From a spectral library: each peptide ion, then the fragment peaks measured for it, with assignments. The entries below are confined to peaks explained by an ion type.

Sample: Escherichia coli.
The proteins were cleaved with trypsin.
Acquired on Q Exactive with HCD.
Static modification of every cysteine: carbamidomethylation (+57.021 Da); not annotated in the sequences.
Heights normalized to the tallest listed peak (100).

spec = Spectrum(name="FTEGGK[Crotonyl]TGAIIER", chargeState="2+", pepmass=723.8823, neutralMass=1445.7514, msms={101.071: (17, "int. GA-28"), 102.055: (10, "immonium E"), 120.081: (96, "immonium F"), 129.066: (7, "int. GA"), 158.093: (7, "y1-17"), 175.119: (51, "y1"), 221.129: (45, "a2"), 231.114: (58, "b2-18"), 249.124: (23, "b2"), 254.149: (7, "int. GK[Crotonyl]"), 288.119: (6, "int. TEG"), 304.161: (21, "y2"), 311.171: (16, "int. GGK[Crotonyl]"), 360.156: (12, "b3-18"), 417.246: (34, "y3"), 530.331: (18, "y4"), 601.366: (11, "y5"), 658.390: (79, "y6"), 759.437: (100, "y7"), 955.562: (16, "y8"), 1012.580: (27, "y9"), 1069.601: (79, "y10"), 1180.631: (9, "y11-18"), 1198.647: (47, "y11")})
Confidence: very strong, 99%

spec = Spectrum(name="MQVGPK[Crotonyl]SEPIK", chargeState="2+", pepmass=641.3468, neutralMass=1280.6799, msms={101.072: (3, "immonium Q"), 104.053: (81, "immonium M"), 129.102: (9, "y1-18"), 130.086: (9, "y1-17"), 147.113: (19, "y1"), 183.149: (7, "int. PI-28"), 200.140: (3, "int. QV-28"), 211.144: (2, "int. PI"), 228.133: (2, "int. QV"), 232.112: (6, "a2"), 243.080: (24, "b2-17"), 260.106: (100, "b2"), 266.187: (2, "int. PK[Crotonyl]-28"), 294.181: (8, "int. PK[Crotonyl]"), 351.203: (11, "int. GPK[Crotonyl]"), 357.251: (33, "y3"), 359.174: (8, "b3"), 433.752: (17, "y7^2"), 438.233: (3, "int. GPK[Crotonyl]S"), 462.263: (10, "y8^2"), 468.281: (3, "y4-18"), 486.289: (4, "y4"), 510.257: (8, "int. PK[Crotonyl]SE"), 566.826: (2, "y10-18^2"), 573.326: (18, "y5"), 769.446: (4, "y6"), 866.497: (24, "y7"), 905.515: (2, "y8-18"), 923.522: (68, "y8"), 1022.588: (47, "y9")})
Confidence: very strong, 99%

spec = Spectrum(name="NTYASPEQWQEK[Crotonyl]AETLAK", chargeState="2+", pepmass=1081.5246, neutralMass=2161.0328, msms={129.103: (13, "y1-18"), 130.086: (7, "y1-17"), 136.076: (100, "immonium Y"), 147.113: (17, "y1"), 188.103: (22, "a2"), 198.087: (18, "b2-18"), 200.140: (5, "y2-18"), 216.098: (61, "b2"), 218.150: (23, "y2"), 227.103: (10, "int. PE"), 235.107: (11, "int. YA"), 265.119: (7, "int. TY"), 304.129: (6, "int. YAS-18"), 314.134: (5, "int. SPE"), 322.139: (13, "int. YAS"), 331.234: (12, "y3"), 351.166: (12, "a3"), 355.161: (25, "int. PEQ"), 361.151: (32, "b3-18"), 362.139: (6, "b3-17"), 379.161: (47, "b3"), 432.193: (6, "b4-18"), 432.282: (23, "y4"), 433.172: (6, "b4-17"), 442.193: (7, "int. SPEQ"), 450.199: (26, "b4"), 519.219: (13, "b5-18"), 537.229: (11, "b5"), 541.243: (6, "int. PEQW"), 561.325: (15, "y5"), 632.362: (23, "y6"), 669.298: (6, "int. PEQWQ"), 798.341: (5, "int. PEQWQE"), 804.903: (10, "y13-17^2"), 813.413: (24, "y13^2"), 828.484: (21, "y7"), 856.927: (6, "y14^2"), 857.434: (7, "y14^2 13C"), 957.528: (18, "y8"), 1068.559: (7, "y9-17"), 1085.585: (21, "y9"), 1271.667: (22, "y10"), 1382.699: (6, "y11-17"), 1399.714: (10, "y11"), 1625.820: (43, "y13"), 1712.855: (18, "y14"), 1783.894: (7, "y15")})
Confidence: very strong, 99%

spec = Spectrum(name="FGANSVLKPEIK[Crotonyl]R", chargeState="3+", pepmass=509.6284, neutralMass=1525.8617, msms={101.071: (2, "int. GA-28"), 120.081: (100, "immonium F"), 129.066: (2, "int. GA"), 159.113: (2, "int. SV-28"), 175.119: (7, "y1"), 177.102: (8, "a2"), 186.088: (2, "int. AN"), 187.108: (3, "int. SV"), 202.083: (3, "int. NS"), 205.097: (17, "b2"), 242.187: (6, "int. LK"), 243.110: (1, "int. GAN"), 255.109: (2, "int. ANS-18"), 273.119: (1, "int. ANS"), 276.135: (3, "b3"), 283.141: (1, "int. NSV-18"), 301.150: (4, "int. NSV"), 330.142: (4, "int. GANS"), 355.714: (6, "y5^2"), 371.240: (2, "y2"), 419.762: (4, "y6^2"), 476.303: (2, "y7^2"), 484.325: (5, "y3"), 569.357: (5, "y9^2"), 613.365: (4, "y4"), 626.379: (4, "y10^2"), 661.894: (3, "y11^2"), 681.894: (3, "y12-17^2"), 690.404: (11, "y12^2"), 710.420: (55, "y5"), 838.518: (11, "y6"), 951.599: (14, "y7")})
Confidence: very strong, 99%